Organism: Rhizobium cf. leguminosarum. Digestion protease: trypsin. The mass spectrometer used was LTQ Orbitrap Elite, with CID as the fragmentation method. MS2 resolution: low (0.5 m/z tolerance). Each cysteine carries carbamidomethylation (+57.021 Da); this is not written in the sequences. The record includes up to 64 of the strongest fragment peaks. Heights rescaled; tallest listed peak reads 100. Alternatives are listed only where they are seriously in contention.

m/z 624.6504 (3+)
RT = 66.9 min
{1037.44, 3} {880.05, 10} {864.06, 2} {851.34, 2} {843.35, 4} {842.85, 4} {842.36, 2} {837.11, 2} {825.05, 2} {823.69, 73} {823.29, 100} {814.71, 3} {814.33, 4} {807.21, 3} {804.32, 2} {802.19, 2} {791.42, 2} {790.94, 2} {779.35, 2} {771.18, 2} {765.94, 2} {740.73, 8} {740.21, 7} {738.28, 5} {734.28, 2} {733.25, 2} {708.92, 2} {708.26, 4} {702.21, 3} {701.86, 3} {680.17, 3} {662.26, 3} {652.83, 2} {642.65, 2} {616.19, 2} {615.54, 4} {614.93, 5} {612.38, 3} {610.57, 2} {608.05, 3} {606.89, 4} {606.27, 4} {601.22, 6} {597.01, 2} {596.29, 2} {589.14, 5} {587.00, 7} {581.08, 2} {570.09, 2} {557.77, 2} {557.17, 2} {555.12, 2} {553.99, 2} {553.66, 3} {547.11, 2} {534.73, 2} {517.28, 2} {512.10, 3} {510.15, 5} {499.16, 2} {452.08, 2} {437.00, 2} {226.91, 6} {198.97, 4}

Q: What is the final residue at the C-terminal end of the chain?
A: Lysine (K)

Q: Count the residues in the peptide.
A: The peptide has 17 residues.

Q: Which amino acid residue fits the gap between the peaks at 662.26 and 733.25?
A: The spacing of 70.99 matches alanine (A), whose residue mass is 71.04.

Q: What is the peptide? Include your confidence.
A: ILDDGKEPEAAASEWLK - 99%

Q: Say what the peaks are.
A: y15++ = 823.29, y16++ = 880.05, y13++ = 708.26, y5 = 662.26, y6 = 733.25, y7 = 804.32

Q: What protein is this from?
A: Glycine betaine/proline transport system substrate-binding protein (GGE66_006566, A0A7X0DWD1, Rhizobium leguminosarum), residues 270 to 286; number of other genes with the same peptide: 2.

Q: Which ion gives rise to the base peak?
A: Peak at m/z 823.29, assigned y15++: the last 15 residues (DDGKEPEAAASEWLK), charge 2+.

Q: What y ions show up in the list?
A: y5, y6, y7, y13, y15 and y16.

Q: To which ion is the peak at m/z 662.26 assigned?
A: mz=662.26; ion=y5; description=the last 5 residues (SEWLK), charge 1+